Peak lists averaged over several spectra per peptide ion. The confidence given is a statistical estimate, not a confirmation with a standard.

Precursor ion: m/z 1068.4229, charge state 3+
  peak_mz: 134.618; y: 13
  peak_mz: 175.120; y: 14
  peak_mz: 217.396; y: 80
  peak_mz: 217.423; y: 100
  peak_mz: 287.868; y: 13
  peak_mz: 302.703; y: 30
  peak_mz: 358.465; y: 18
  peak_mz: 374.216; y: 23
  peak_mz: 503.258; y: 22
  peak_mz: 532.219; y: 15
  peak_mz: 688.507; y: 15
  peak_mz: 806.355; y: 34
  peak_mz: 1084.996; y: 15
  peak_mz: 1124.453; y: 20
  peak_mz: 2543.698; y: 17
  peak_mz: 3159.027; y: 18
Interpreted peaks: 175.120 y1, 374.216 y3, 503.258 y4, 806.355 y7, 1124.453 y10
Likeliest peptide: NASNDGSEGMLGAGTGMDANGGN(deam)GNM(ox)SSEEQAR, 25%; else NASNDGSEGMLGAGTGMDAN(deam)GGNGNM(ox)SSEEQAR, 20%; else N(deam)ASNDGSEGMLGAGTGMDANGGNGNM(ox)SSEEQAR, 5%; else something else, 50%
Positional isomers that this scan does not fully resolve.

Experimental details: Sample from Escherichia coli. Method used for fragmentation: HCD.